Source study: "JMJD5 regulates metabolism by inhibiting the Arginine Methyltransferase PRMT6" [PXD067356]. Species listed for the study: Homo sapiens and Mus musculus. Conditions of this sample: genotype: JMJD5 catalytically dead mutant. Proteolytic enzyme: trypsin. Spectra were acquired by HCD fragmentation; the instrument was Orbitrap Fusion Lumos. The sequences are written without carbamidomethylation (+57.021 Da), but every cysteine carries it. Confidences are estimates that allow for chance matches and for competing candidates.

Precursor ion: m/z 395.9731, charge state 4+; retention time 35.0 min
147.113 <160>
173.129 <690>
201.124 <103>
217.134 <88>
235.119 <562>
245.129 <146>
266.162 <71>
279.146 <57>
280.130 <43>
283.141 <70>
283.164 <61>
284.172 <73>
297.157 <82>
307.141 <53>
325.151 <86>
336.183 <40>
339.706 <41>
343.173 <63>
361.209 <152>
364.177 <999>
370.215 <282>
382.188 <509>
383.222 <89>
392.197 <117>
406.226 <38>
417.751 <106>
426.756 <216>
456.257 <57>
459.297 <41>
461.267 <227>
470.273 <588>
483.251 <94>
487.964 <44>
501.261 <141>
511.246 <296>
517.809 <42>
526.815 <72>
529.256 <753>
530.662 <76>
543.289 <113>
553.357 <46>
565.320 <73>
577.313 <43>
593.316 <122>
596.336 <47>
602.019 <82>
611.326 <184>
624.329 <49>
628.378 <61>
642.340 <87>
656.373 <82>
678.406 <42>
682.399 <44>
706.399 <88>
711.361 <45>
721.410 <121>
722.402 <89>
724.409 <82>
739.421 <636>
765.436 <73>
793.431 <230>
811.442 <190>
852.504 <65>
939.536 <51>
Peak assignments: y1 (147.113), int(LS-CO) (173.129), int(LS) (201.124), int(PF-CO) (217.134), b2 (235.119), int(PF) (245.129), y2-H2O (266.162), y2 (284.172), int(GER) (343.173), y6-H2O²⁺ (361.209), b3-H2O (364.177), y6²⁺ (370.215), b3 (382.188), int(PFF) (392.197), y7-H2O²⁺ (417.751), y7²⁺ (426.756), int(LGER) (456.257), y8-H2O²⁺ (461.267), y8²⁺ (470.273), a4 (501.261), b4-H2O (511.246), y9-H2O²⁺ (517.809), y9²⁺ (526.815), b4 (529.256), y4 (553.357), b5-H2O (624.329), b5 (642.340), y5 (682.399), b6-H2O (711.361), y6-H2O (721.410), y6 (739.421), y7 (852.504), y8 (939.536)
Rank 1: HPFFLSLGERIHK [0.99]
Precursor mass error: +0.6 ppm | Cleavages seen: 10 of 12 | Precursor neutral mass: 1579.863 Da